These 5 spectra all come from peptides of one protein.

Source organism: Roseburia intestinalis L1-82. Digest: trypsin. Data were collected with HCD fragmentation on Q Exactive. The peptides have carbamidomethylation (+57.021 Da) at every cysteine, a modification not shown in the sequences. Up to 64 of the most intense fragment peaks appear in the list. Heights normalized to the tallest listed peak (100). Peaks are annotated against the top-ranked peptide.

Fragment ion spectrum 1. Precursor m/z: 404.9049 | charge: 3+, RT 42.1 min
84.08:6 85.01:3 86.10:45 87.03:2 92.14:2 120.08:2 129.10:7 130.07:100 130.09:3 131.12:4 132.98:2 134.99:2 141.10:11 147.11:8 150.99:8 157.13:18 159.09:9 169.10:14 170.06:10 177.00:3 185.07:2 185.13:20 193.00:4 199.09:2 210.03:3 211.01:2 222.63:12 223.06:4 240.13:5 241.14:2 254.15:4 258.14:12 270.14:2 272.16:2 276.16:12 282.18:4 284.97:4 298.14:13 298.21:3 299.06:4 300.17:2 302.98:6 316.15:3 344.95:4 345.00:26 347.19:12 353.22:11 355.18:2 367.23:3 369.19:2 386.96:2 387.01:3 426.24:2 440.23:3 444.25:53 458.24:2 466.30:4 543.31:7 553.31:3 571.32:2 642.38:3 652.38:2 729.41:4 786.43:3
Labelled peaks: 147.11 = y1 | 276.16 = y2 | 347.19 = y3 | 444.25 = y4 | 222.63 = y4++ | 543.31 = y5 | 272.16 = y5++ | 642.38 = y6 | 729.41 = y7 | 185.13 = b2 | 298.21 = b3 | 571.32 = b5 | 129.10 = y1-H2O | 130.09 = y1-NH3 | 258.14 = y2-H2O | 426.24 = y4-H2O | 553.31 = b5-H2O | 652.38 = b6-H2O | 157.13 = a2 | 141.10 = int(PA-CO) | 169.10 = int(PA) | 298.14 = int(PAE) | 300.17 = int(LW) | 367.23 = int(VVPA) | 458.24 = int(ALWS) | 84.08 = imm(K-NH3) | 86.10 = imm(L/I) | 159.09 = imm(W)
Sequence: LALWSVVPAEK
Estimated confidence: very strong
Runners-up: none found

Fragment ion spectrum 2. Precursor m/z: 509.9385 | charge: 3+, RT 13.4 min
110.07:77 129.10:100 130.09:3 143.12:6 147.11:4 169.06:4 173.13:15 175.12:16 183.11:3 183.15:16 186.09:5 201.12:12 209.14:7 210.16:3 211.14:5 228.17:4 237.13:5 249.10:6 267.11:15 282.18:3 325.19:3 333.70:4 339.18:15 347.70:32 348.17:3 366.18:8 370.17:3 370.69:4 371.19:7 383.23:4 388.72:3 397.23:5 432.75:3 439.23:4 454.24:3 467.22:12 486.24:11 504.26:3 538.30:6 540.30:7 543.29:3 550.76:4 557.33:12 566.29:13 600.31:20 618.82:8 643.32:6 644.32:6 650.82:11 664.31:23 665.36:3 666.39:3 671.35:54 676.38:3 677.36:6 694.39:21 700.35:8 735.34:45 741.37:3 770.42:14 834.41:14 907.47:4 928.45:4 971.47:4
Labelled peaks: 175.12 = y1 | 664.31 = y6 | 735.34 = y7 | 834.41 = y8 | 971.47 = y9 | 486.24 = y9++ | 550.76 = y10++ | 650.82 = y12++ | 700.35 = y13++ | 228.17 = b2 | 557.33 = b5 | 694.39 = b6 | 347.70 = b6++ | 397.23 = b7++ | 432.75 = b8++ | 543.29 = y5-CH4SO | 600.31 = y6-CH4SO | 671.35 = y7-CH4SO | 770.42 = y8-CH4SO | 907.47 = y9-CH4SO | 454.24 = y9-CH4SO++ | 618.82 = y12-CH4SO++ | 210.16 = b2-H2O | 211.14 = b2-NH3 | 540.30 = b5-NH3 | 676.38 = b6-H2O | 677.36 = b6-NH3 | 339.18 = b6-NH3++ | 388.72 = b7-NH3++ | 666.39 = a6 | 504.26 = precursor-NH3+++ | 173.13 = int(VT-CO) | 183.11 = int(VT-H2O) | 186.09 = int(AGG) | 201.12 = int(VT) | 209.14 = int(HV-CO) | 237.13 = int(HV) | 249.10 = int(EH-H2O) | 267.11 = int(EH) | 348.17 = int(VEH-H2O) | 366.18 = int(VEH) | 467.22 = int(TVEH) | 110.07 = imm(H)
Sequence: KVTVEHVAGGVM[Oxidation]ER
Estimated confidence: very strong
Runners-up: none found

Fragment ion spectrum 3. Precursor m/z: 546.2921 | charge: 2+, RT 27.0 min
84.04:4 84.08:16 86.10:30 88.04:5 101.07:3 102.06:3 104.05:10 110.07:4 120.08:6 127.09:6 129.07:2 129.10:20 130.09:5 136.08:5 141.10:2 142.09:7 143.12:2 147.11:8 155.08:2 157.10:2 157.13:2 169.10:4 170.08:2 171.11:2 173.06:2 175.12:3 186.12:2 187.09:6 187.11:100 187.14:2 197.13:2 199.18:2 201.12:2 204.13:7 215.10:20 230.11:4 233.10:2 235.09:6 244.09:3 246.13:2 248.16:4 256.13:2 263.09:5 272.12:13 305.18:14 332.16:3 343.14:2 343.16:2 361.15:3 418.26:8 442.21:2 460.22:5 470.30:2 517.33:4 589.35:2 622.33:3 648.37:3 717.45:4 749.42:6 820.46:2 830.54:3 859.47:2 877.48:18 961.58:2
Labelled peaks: 147.11 = y1 | 204.13 = y2 | 305.18 = y3 | 418.26 = y4 | 517.33 = y5 | 648.37 = y6 | 749.42 = y7 | 820.46 = y8 | 877.48 = y9 | 215.10 = b2 | 272.12 = b3 | 343.16 = b4 | 129.10 = y1-H2O | 130.09 = y1-NH3 | 186.12 = y2-H2O | 859.47 = y9-H2O | 88.04 = a1 | 187.11 = a2 | 101.07 = int(GA-CO) | 129.07 = int(GA) | 157.10 = int(VG) | 230.11 = int(GAT) | 233.10 = int(TM) | 332.16 = int(TMV) | 361.15 = int(GATM) | 84.08 = imm(K-NH3) | 86.10 = imm(L/I) | 104.05 = imm(M)
Sequence: DVGATMVITGK
Estimated confidence: very strong
Runners-up: none found
Probably mixed in: MMIKDILTK [z=2] - 248.16 = y2 | 263.09 = b2 | 589.35 = y5 | 717.45 = y6 | 830.54 = y7 | 961.58 = y8

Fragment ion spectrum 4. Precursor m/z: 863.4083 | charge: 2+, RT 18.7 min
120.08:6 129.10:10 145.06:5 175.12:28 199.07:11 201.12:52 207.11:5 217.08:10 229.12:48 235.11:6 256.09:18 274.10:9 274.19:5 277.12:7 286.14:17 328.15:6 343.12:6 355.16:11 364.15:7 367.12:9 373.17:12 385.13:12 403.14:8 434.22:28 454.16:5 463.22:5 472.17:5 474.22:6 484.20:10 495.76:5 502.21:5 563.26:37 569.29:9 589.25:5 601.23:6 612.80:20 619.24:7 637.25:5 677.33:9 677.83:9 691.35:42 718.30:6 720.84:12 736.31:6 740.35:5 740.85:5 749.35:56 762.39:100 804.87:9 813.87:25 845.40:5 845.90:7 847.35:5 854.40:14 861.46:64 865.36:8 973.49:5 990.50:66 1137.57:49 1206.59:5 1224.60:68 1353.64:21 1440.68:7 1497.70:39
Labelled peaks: 175.12 = y1 | 274.19 = y2 | 434.22 = y3 | 563.26 = y4 | 691.35 = y5 | 762.39 = y6 | 861.46 = y7 | 990.50 = y8 | 495.76 = y8++ | 1137.57 = y9 | 569.29 = y9++ | 1224.60 = y10 | 612.80 = y10++ | 1353.64 = y11 | 677.33 = y11++ | 1440.68 = y12 | 720.84 = y12++ | 1497.70 = y13 | 749.35 = y13++ | 813.87 = y14++ | 229.12 = b2 | 286.14 = b3 | 373.17 = b4 | 502.21 = b5 | 589.25 = b6 | 736.31 = b7 | 865.36 = b8 | 1206.59 = y10-H2O | 740.35 = y13-H2O++ | 804.87 = y14-H2O++ | 355.16 = b4-H2O | 484.20 = b5-H2O | 718.30 = b7-H2O | 847.35 = b8-H2O | 201.12 = a2 | 474.22 = a5 | 854.40 = precursor-H2O++ | 145.06 = int(GS) | 199.07 = int(SE-H2O) | 207.11 = int(SF-CO) | 217.08 = int(SE) | 235.11 = int(SF) | 256.09 = int(EGS-H2O) | 274.10 = int(EGS) | 277.12 = int(FE) | 364.15 = int(ESF) | 403.14 = int(EGSE) | 463.22 = int(SFEV) | 120.08 = imm(F) | 677.83 = y11++ 13C | 740.85 = y13-H2O++ 13C
Sequence: VEGSESFEVAKECVR
Estimated confidence: very strong
Runners-up: none found

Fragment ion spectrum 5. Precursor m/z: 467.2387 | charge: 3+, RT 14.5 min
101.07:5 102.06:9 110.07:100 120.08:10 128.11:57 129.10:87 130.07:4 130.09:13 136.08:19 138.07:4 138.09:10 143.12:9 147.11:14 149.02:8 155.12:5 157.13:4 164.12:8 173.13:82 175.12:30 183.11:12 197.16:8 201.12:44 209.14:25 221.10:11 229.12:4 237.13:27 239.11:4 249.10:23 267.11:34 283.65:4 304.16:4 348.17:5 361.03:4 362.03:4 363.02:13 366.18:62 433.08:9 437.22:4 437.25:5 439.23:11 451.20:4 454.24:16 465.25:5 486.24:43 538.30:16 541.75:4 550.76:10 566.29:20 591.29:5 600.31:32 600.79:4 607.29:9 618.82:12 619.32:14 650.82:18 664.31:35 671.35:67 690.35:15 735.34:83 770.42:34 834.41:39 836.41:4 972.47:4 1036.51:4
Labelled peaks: 175.12 = y1 | 304.16 = y2 | 451.20 = y3 | 607.29 = y5 | 664.31 = y6 | 735.34 = y7 | 834.41 = y8 | 486.24 = y9++ | 550.76 = y10++ | 650.82 = y12++ | 201.12 = b2 | 566.29 = b5 | 283.65 = b5++ | 600.31 = y6-CH4SO | 671.35 = y7-CH4SO | 770.42 = y8-CH4SO | 454.24 = y9-CH4SO++ | 1036.51 = y10-CH4SO | 541.75 = y10-H2O++ | 591.29 = y11-H2O++ | 618.82 = y12-CH4SO++ | 183.11 = b2-H2O | 173.13 = a2 | 538.30 = a5 | 209.14 = int(HV-CO) | 229.12 = int(VE) | 237.13 = int(HV) | 239.11 = int(EH-CO) | 249.10 = int(EH-H2O) | 267.11 = int(EH) | 348.17 = int(VEH-H2O) | 366.18 = int(VEH) | 437.22 = int(EHVA) | 465.25 = int(VEHV) | 102.06 = imm(E) | 110.07 = imm(H) | 619.32 = y12-CH4SO++ 13C
Sequence: VTVEHVAGGVM[Oxidation]ER
Estimated confidence: very strong
Runners-up: none found

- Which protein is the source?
  Membrane-associated protease 1 (RIL182_02785, C7GEE9).

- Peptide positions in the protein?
  VEGSESFEVAKECVR (7-21), DVGATMVITGK (39-49), LALWSVVPAEK (65-75), KVTVEHVAGGVMER (81-94), VTVEHVAGGVMER (82-94).

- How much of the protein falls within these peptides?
  51/141 residues (36%).